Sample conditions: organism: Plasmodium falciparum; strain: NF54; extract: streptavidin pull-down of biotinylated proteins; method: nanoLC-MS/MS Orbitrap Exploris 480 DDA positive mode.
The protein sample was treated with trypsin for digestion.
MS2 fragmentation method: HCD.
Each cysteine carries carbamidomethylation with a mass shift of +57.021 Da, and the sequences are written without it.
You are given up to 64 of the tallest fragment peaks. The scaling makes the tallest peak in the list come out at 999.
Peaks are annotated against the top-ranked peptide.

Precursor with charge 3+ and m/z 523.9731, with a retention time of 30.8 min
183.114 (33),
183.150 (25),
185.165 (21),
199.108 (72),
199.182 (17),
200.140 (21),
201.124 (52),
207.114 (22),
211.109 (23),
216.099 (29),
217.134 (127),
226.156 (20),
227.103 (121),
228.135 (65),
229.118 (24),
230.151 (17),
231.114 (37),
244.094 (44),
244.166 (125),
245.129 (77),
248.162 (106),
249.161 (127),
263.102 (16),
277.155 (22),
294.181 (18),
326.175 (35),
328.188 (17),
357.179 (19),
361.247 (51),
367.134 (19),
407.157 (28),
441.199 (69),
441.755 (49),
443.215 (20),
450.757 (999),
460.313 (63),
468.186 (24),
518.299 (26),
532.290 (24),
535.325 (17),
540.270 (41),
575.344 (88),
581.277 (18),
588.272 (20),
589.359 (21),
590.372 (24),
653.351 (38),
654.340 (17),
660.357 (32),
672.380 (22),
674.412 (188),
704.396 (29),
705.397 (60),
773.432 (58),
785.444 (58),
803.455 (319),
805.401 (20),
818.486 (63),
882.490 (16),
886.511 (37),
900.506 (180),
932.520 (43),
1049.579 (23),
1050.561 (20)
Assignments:
b7 785.444
b9++ 518.299
y5 672.380
y4 535.325
Proposed peptide: KVLDLESIHFIQK 90%
Modified residues: none | Precursor mass error: +3.1 ppm | Intensity explained: 3% | Observed mass: 1568.897 Da | Stretches of unproven order: K1-S7, F10-K13
Likely also present: FPEVDVLTK/2 at m/z 524.29, with b2 245.129, y2 248.162, y3 361.247, y4 460.313, y5 575.344, y6 674.412, y7 803.455, y8 900.506